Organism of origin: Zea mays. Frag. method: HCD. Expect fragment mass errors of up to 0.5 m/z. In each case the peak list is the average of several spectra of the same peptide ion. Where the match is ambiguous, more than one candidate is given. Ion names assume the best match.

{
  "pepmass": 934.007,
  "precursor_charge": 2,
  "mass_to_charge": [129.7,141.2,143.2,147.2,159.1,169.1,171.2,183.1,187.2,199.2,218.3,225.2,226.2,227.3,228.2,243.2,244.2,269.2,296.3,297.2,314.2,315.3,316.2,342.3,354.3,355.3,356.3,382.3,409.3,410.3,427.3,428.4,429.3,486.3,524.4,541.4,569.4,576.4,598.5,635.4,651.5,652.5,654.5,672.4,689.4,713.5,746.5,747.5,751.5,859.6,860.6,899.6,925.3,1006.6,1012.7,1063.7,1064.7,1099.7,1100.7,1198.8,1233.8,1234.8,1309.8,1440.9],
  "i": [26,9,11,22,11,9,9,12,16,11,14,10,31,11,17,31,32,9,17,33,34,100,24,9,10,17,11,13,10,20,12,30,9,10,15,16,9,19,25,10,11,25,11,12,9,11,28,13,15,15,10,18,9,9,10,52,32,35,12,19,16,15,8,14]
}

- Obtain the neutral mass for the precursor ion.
  By the relation M = (m/z − 1.00728) × 2, M is 1865.999 Da.

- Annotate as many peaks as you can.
  y1 = 147.2 | y2 = 218.3 | y3 = 315.3 | y4 = 428.4 | y6 = 598.5 | y7 = 713.5 | y8 = 899.6 | y9 = 1012.7 | y10 = 1099.7 | y11 = 1198.8 | y13 = 1440.9 | b2 = 243.2 | b3 = 314.2 | b4 = 427.3 | b2-H2O = 225.2 | b2-NH3 = 226.2 | b3-H2O = 296.3 | b4-H2O = 409.3 | b6-NH3 = 652.5 | b7-NH3 = 751.5 | b3-NH3 or y3-H2O = 297.2 | b4-NH3 or y4-H2O = 410.3 | b5-NH3 or y5-NH3 = 524.4 | b5 or y5 = 541.4 | y12-NH3 or b12-NH3 = 1309.8 | precursor-H2O 2+ = 925.3 | imm. W = 159.1 | y4 isotope = 429.3 | y10 isotope = 1100.7

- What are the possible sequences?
  QNALNQVSLWDGIIPAK [near certain]

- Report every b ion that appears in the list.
  b2, b3 and b4.

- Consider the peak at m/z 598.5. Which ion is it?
  The signal at m/z 598.5 is annotated y6: the last 6 residues (GIIPAK), charge 1+.

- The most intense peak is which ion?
  Assignment for m/z 315.3: y3, i.e. the last 3 residues (PAK), charge 1+.